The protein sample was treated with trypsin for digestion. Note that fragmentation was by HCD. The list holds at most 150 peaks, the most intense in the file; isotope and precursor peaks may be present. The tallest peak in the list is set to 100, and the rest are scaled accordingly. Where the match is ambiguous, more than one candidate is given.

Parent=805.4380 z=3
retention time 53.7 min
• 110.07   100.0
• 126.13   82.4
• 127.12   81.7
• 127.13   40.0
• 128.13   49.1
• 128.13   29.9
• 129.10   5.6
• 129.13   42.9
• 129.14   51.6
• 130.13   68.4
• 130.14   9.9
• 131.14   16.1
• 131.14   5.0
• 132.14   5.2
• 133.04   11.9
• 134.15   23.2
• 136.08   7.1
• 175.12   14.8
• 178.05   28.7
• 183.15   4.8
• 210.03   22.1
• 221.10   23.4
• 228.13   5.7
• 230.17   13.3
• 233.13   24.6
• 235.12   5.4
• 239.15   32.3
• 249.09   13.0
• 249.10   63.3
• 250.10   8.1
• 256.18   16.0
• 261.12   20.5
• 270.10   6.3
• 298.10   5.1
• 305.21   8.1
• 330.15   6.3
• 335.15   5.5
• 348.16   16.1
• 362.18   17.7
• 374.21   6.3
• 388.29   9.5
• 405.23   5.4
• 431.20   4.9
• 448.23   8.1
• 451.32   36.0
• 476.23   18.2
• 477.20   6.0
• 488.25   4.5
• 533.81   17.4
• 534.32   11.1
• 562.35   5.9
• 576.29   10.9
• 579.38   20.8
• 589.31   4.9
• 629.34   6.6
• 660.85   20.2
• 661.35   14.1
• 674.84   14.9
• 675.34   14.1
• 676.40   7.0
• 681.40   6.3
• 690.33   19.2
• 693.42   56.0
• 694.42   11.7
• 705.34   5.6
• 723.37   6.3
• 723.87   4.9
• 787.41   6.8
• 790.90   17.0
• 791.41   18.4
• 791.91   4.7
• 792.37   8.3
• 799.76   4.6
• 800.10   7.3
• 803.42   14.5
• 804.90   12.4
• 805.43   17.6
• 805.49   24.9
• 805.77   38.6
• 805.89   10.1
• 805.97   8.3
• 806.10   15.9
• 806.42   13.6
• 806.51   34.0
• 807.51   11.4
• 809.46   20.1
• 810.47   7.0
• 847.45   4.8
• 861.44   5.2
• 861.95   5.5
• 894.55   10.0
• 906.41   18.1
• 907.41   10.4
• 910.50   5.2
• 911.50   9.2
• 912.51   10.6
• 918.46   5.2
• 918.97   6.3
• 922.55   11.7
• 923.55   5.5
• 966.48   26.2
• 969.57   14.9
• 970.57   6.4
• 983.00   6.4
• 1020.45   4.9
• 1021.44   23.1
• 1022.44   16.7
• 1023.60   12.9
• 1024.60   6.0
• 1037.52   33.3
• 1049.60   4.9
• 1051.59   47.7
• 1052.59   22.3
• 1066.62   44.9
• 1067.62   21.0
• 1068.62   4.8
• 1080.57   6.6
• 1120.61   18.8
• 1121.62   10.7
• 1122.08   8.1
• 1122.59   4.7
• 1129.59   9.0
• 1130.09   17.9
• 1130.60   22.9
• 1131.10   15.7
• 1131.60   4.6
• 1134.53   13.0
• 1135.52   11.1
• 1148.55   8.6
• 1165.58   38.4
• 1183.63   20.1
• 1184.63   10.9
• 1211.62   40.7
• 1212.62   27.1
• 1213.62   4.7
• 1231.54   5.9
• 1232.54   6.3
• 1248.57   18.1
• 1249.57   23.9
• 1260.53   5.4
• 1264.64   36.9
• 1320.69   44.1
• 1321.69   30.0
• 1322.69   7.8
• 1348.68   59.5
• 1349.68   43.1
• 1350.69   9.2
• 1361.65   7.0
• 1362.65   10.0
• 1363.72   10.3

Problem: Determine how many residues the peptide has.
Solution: Number of residues: 17.

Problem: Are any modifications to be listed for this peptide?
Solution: Yes, the peptide is modified: carbamidomethylation on C10 and a TMTpro tag on K17.

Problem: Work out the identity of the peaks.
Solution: y1 +K(tmtpro) = 451.32, y2 +Q = 579.38, y3 +N = 693.42, y5 +YL = 969.57, y6 +P = 1066.62, y6(2+) = 533.81, y8 +C(cam)H = 1363.72, y10(2+) +IE = 803.42, b2 +VR = 256.18, b6 = 681.40, b7 +Q = 809.46, b7(2+) = 405.23, b8 +I = 922.55, b9 +E = 1051.59, b10 +C(cam) = 1211.62, b11 +H = 1348.68, b11(2+) = 674.84, b12(2+) +P = 723.37, b14(2+) +YL = 861.44, b15(2+) +N = 918.46, y2-NH3 = 562.35, y3-NH3 = 676.40, y6-NH3 = 1049.60, y13-NH3(2+) = 966.48, b2-NH3 = 239.15, a8 = 894.55, a9 = 1023.60, a10 = 1183.63, a11 = 1320.69, p-NH3(3+) = 799.76, p(3+) = 805.43, LN internal = 228.13, PY-CO internal = 233.13, HP internal = 235.12, PY internal = 261.12, C(cam)H-CO internal = 270.10, C(cam)H internal = 298.10, PYL internal = 374.21, PYLN internal = 488.25, immonium H = 110.07, immonium C(cam) = 133.04, immonium Y = 136.08, whole tag = 305.21, reporter = 126.13, reporter = 127.12, reporter = 127.13, reporter = 128.13, reporter = 128.13, reporter = 129.13, reporter = 129.14, reporter = 130.13, reporter = 130.14, reporter = 131.14, reporter = 131.14, reporter = 132.14, reporter = 134.15, y6(2+) 13C = 534.32, b11(2+) 13C = 675.34, y3 13C = 694.42, b12(2+) 13C = 723.87, p-NH3(3+) 13C = 800.10, p(3+) 13C = 805.77, p(3+) 13C2 = 806.10, b7 13C = 810.47, b14(2+) 13C = 861.95, b15(2+) 13C = 918.97, b8 13C = 923.55, y5 13C = 970.57, a9 13C = 1024.60, b9 13C = 1052.59, y6 13C = 1067.62, y6 13C2 = 1068.62, a10 13C = 1184.63, b10 13C = 1212.62, b10 13C2 = 1213.62, a11 13C = 1321.69, a11 13C2 = 1322.69, b11 13C = 1349.68, b11 13C2 = 1350.69

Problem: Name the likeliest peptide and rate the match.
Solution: VRPITNQIEC(cam)HPYLNQK(tmtpro) (almost certain)